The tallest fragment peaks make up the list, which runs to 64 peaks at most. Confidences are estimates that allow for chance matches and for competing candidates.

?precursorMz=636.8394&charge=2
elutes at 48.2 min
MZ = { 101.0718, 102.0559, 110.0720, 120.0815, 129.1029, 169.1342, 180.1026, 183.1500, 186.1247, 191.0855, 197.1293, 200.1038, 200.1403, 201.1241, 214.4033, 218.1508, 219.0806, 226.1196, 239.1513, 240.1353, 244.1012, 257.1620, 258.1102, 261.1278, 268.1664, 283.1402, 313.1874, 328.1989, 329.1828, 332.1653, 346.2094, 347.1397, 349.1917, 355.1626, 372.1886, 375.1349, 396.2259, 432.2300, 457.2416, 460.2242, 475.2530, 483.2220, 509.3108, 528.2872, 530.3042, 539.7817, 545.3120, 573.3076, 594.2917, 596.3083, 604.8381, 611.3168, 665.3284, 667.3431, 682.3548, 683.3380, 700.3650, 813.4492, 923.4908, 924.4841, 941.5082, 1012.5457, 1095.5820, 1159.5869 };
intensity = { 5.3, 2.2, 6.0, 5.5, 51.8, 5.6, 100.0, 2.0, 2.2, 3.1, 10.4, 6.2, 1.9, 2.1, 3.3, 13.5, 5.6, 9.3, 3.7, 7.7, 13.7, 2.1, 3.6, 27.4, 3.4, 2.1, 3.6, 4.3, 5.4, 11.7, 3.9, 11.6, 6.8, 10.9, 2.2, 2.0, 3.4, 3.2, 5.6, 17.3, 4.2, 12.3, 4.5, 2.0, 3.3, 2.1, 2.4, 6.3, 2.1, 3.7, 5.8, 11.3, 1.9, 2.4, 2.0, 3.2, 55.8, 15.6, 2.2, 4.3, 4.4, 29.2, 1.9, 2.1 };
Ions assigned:
ion	m/z
y6	700.3650
y9	1012.5457
b2	261.1278
b4	460.2242
y7	813.4492
y2	218.1508
PQEQ internal	483.2220
b3	332.1653
M(+15.99)AQ internal	347.1397
PQEQK internal	611.3168
PQE internal	355.1626
b2-CH4SO	197.1293
b5	573.3076
prec-CH4SO 2+	604.8381
y4-H2O	457.2416
y3-NH3	329.1828
immonium Q	101.0718
b5-CH4SO	509.3108
y8	941.5082
y3-H2O	328.1989
y8-NH3	924.4841
y4	475.2530
y3	346.2094
AQL internal	313.1874
b4-CH4SO	396.2259
b3-CH4SO	268.1664
a4	432.2300
y6-NH3	683.3380
a5	545.3120
immonium E	102.0559
y8-H2O	923.4908
y10	1159.5869
y2-NH3	201.1241
y6-H2O	682.3548
y2-H2O	200.1403
y10-CH4SO	1095.5820
Top candidate: IM(+15.99)AQLPQEQKA
Match confidence: very high
Precursor error: +7.8 ppm | Matched intensity: 55% | Backbone bonds with an ion: 8 of 10 | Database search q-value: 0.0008 | From protein: Catenin alpha-1 (CTNNA1, P35221) | Position in protein: 672-682

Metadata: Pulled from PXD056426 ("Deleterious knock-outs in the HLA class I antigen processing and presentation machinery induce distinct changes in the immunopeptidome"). The sample comes from Homo sapiens. Sample conditions: strain: HAP1; material: cultured cells; extract: HLA class I immunopeptides (W6/32 immunoprecipitation). Take into account that no protease digestion was applied to these peptides. Spectra were recorded on Q Exactive HF using HCD fragmentation.